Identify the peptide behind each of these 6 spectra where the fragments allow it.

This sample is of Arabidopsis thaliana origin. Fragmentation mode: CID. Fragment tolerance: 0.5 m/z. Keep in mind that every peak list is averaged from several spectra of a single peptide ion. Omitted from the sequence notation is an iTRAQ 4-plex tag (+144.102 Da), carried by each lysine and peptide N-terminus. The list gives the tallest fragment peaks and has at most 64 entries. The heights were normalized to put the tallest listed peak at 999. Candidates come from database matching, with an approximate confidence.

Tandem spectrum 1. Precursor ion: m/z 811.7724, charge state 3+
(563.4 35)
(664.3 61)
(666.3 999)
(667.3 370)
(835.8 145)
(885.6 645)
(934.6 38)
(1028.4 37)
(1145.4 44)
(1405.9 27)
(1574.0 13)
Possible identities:
1) DYQDPPPAPFIDGAELKK (prob. 0.90)
Calculated mass: 2432.2953 Da
Protein's organism: Arabidopsis thaliana
Explained peaks:
(563.4 35) y2
(664.3 61) ?
(666.3 999) b4
(667.3 370) b4 isotope
(835.8 145) y13^2
(885.6 645) ?
(934.6 38) ?
(1028.4 37) b8
(1145.4 44) ?
(1405.9 27) y10
(1574.0 13) y12

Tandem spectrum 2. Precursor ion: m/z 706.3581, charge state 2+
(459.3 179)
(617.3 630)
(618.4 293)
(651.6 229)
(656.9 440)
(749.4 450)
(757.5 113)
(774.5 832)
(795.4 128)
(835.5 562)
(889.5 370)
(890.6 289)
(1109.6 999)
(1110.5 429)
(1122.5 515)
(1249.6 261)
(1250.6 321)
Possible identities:
1) SAAMDQSTNAK (prob. 0.60)
Explained peaks:
(459.3 179) y3-NH3
(617.3 630) ?
(618.4 293) ?
(651.6 229) ?
(656.9 440) ?
(749.4 450) ?
(757.5 113) ?
(774.5 832) ?
(795.4 128) ?
(835.5 562) b7
(889.5 370) ?
(890.6 289) ?
(1109.6 999) y9
(1110.5 429) y9 isotope
(1122.5 515) ?
(1249.6 261) ?
(1250.6 321) ?

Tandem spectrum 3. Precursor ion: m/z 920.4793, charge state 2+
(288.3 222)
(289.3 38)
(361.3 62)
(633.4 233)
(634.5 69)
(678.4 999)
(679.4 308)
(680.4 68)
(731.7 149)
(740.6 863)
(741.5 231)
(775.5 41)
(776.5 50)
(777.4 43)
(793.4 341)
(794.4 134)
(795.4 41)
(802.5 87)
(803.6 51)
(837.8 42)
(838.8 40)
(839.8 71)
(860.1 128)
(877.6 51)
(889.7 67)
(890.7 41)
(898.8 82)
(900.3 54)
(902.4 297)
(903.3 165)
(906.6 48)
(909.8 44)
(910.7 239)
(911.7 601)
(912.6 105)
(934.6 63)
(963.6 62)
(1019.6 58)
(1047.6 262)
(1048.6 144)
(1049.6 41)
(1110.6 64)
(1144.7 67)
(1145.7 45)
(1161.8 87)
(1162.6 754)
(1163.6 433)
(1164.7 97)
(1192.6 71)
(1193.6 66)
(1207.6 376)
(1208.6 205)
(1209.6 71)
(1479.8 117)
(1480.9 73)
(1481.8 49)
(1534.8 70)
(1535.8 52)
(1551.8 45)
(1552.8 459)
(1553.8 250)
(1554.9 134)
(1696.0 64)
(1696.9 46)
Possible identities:
1) TDKPFGIN(+0.98)GSMDLR (prob. 0.99)
Calculated mass: 1838.9440 Da
Protein's organism: Arabidopsis thaliana
Explained peaks:
(288.3 222) y2
(289.3 38) ?
(361.3 62) b2
(633.4 233) b3
(634.5 69) b3 isotope
(678.4 999) y6
(679.4 308) y6 isotope
(680.4 68) ?
(731.7 149) y12-H2O^2
(740.6 863) y12^2
(741.5 231) ?
(775.5 41) y7-H2O
(776.5 50) ?
(777.4 43) ?
(793.4 341) y7
(794.4 134) y7 isotope
(795.4 41) ?
(802.5 87) ?
(803.6 51) ?
(837.8 42) ?
(838.8 40) ?
(839.8 71) ?
(860.1 128) ?
(877.6 51) b5
(889.7 67) ?
(890.7 41) ?
(898.8 82) ?
(900.3 54) ?
(902.4 297) ?
(903.3 165) ?
(906.6 48) ?
(909.8 44) ?
(910.7 239) ?
(911.7 601) precursor-H2O^2
(912.6 105) ?
(934.6 63) b6
(963.6 62) y9
(1019.6 58) a7
(1047.6 262) b7
(1048.6 144) b7 isotope
(1049.6 41) ?
(1110.6 64) y10
(1144.7 67) b8-H2O
(1145.7 45) ?
(1161.8 87) ?
(1162.6 754) b8
(1163.6 433) b8 isotope
(1164.7 97) ?
(1192.6 71) ?
(1193.6 66) ?
(1207.6 376) y11
(1208.6 205) y11 isotope
(1209.6 71) ?
(1479.8 117) y12
(1480.9 73) y12 isotope
(1481.8 49) ?
(1534.8 70) b12-H2O
(1535.8 52) ?
(1551.8 45) ?
(1552.8 459) b12
(1553.8 250) b12 isotope
(1554.9 134) ?
(1696.0 64) ?
(1696.9 46) ?

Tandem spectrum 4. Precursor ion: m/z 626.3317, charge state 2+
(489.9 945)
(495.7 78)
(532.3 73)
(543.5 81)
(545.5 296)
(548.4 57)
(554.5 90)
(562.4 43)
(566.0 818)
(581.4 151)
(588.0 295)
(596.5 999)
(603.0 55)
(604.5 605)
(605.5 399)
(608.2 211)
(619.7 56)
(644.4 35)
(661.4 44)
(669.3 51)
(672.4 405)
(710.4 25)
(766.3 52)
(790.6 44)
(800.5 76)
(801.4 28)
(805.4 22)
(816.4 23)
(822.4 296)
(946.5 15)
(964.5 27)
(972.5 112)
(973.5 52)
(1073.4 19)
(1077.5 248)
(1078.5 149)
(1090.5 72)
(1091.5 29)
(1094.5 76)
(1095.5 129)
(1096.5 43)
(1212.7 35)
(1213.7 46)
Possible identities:
1) ERIEQYNR (prob. 0.99)
Calculated mass: 1250.6489 Da
Protein's organism: Arabidopsis thaliana
Explained peaks:
(489.9 945) y7^2
(495.7 78) ?
(532.3 73) ?
(543.5 81) b3
(545.5 296) ?
(548.4 57) ?
(554.5 90) ?
(562.4 43) y4-H2O
(566.0 818) ?
(581.4 151) ?
(588.0 295) ?
(596.5 999) ?
(603.0 55) ?
(604.5 605) ?
(605.5 399) ?
(608.2 211) ?
(619.7 56) ?
(644.4 35) a4
(661.4 44) ?
(669.3 51) ?
(672.4 405) b4
(710.4 25) ?
(766.3 52) ?
(790.6 44) ?
(800.5 76) b5
(801.4 28) b5 isotope
(805.4 22) y6-NH3
(816.4 23) ?
(822.4 296) y6
(946.5 15) b6-NH3
(964.5 27) ?
(972.5 112) ?
(973.5 52) ?
(1073.4 19) ?
(1077.5 248) b7
(1078.5 149) b7 isotope
(1090.5 72) ?
(1091.5 29) ?
(1094.5 76) ?
(1095.5 129) ?
(1096.5 43) ?
(1212.7 35) ?
(1213.7 46) ?

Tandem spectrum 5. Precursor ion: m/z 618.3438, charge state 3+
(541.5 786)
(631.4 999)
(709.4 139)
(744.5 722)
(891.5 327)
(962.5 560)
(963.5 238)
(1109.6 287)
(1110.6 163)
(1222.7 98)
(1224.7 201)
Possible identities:
1) KPDFDAFIDPQK (prob. 0.90)
Calculated mass: 1852.0096 Da
Protein's organism: Arabidopsis thaliana
Explained peaks:
(541.5 786) ?
(631.4 999) y4
(709.4 139) b10-H2O^2 or b10-NH3^2
(744.5 722) y5
(891.5 327) y6 or b5
(962.5 560) y7 or b6
(963.5 238) ?
(1109.6 287) b7
(1110.6 163) b7 isotope
(1222.7 98) b8
(1224.7 201) y9

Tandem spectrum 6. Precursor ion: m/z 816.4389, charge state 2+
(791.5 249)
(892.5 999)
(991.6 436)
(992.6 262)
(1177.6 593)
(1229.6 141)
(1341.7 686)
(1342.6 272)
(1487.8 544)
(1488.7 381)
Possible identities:
1) FYGEVTQQMLK (prob. 0.99)
Calculated mass: 1630.8632 Da
Protein's organism: Arabidopsis thaliana
Explained peaks:
(791.5 249) y5
(892.5 999) y6
(991.6 436) y7
(992.6 262) y7 isotope
(1177.6 593) y9
(1229.6 141) ?
(1341.7 686) b10
(1342.6 272) b10 isotope
(1487.8 544) ?
(1488.7 381) ?